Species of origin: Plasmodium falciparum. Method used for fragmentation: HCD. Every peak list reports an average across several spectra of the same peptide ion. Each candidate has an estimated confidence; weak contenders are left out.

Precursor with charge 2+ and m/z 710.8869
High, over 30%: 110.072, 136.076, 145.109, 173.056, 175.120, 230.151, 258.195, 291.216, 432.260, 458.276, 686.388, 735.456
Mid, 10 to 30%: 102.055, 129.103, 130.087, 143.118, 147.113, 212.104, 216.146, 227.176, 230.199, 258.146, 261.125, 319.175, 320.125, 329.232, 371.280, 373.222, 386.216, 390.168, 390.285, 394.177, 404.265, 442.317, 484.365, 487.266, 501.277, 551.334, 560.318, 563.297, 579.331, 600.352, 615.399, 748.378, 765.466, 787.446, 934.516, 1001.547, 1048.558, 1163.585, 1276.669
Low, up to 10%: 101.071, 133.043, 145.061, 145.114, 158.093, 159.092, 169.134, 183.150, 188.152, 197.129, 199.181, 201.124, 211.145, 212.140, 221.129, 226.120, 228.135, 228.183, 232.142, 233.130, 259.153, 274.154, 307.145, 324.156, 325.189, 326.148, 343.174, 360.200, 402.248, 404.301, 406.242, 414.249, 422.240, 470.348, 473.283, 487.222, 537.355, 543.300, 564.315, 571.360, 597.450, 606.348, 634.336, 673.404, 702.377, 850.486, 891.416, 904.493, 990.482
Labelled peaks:
* 101.071 = immonium Q
* 145.109 = whole tag
* 158.093 = y1-17
* 175.120 = y1
* 230.199 = a1
* 258.195 = b1
* 343.174 = y3-17
* 360.200 = y3
* 373.222 = b2
* 473.283 = y4
* 487.266 = b3
* 560.318 = y5
* 606.348 = a4
* 634.336 = b4
* 673.404 = y6
* 702.377 = parent-17(2+)
* 748.378 = b5
* 787.446 = y7
* 934.516 = y8
* 1048.558 = y9
* 1163.585 = y10
First choice: [+144.1021]-IDNFNISIGQR (confidence 99%)
Backbone bonds with an ion: 9 of 10